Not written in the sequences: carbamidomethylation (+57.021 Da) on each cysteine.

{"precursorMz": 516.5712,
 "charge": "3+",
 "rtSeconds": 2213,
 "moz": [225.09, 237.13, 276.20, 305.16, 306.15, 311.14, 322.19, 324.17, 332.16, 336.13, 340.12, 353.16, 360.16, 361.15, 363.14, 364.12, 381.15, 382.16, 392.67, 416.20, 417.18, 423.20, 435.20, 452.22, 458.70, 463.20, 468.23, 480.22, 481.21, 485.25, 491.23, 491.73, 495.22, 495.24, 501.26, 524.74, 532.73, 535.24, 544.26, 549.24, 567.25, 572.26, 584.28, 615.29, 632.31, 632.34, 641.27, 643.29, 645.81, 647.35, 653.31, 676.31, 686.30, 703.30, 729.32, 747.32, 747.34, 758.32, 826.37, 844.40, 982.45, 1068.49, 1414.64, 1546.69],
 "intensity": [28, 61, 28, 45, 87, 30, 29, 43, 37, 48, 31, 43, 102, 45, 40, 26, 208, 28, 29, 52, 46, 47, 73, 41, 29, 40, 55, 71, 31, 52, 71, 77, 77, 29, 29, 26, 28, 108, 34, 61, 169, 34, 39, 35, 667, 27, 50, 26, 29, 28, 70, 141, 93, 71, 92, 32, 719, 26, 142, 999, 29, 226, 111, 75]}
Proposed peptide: DQHVSHPDFYFR
Conf.: 99%
Precursor error: -2.3 ppm | Bonds covered: 8 of 11 | Order taken from the database: D1-H3, F11-R12
Fragment ions: 237.13 [int HV], 305.16 [y(2)-NH3], 306.15 [int HVS-H2O], 311.14 [int FY], 322.19 [y(2)], 324.17 [int HVS], 353.16 [a(3)], 360.16 [int PDF], 363.14 [b(3)-H2O], 364.12 [b(3)-NH3], 381.15 [b(3)], 392.67 [b(7)-NH3++], 452.22 [a(4)], 458.70 [b(8)++], 463.20 [b(4)-NH3], 468.23 [y(3)-NH3], 480.22 [b(4)], 485.25 [y(3)], 491.23 [y(7)++], 491.73 [y(7)++ 13C], 549.24 [b(5)-H2O], 567.25 [b(5)], 584.28 [y(9)++], 615.29 [y(4)-NH3], 632.31 [y(4)], 686.30 [b(6)-H2O], 729.32 [y(5)-H2O], 747.34 [y(5)], 826.37 [y(6)-H2O], 844.40 [y(6)], 1068.49 [y(8)]

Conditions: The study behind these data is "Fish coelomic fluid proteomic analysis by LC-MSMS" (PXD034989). Proteins were cut into peptides with trypsin. Measured on timsTOF Pro.